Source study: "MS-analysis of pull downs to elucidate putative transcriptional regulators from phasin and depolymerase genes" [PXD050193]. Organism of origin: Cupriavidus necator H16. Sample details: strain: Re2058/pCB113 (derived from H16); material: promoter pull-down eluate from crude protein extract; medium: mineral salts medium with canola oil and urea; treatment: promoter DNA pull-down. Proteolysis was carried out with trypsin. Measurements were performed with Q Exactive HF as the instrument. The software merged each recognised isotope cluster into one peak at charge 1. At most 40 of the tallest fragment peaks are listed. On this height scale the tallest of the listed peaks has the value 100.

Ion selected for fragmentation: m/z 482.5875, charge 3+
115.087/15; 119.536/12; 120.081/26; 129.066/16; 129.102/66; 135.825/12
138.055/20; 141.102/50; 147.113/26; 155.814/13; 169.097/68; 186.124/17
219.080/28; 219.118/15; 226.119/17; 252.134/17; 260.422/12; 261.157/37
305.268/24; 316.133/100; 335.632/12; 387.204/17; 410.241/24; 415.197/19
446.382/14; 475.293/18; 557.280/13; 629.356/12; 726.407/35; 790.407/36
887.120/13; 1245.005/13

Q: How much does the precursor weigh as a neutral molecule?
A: With 1.00728 as the proton mass, (m/z − 1.00728) × 3 = 1444.741 Da.

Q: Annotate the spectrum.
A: 316.133 is int PAM(+15.99); 129.102 is y1-18; 261.157 is y2; 790.407 is y7; 147.113 is y1; 410.241 is b5; 475.293 is y4; 387.204 is y7-17^2+; 129.066 is b2; 557.280 is b6

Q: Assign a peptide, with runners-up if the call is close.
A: AGLPAM(+15.99)VPAM(+15.99)TINK (0.99)

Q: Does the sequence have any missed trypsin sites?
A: No site was missed.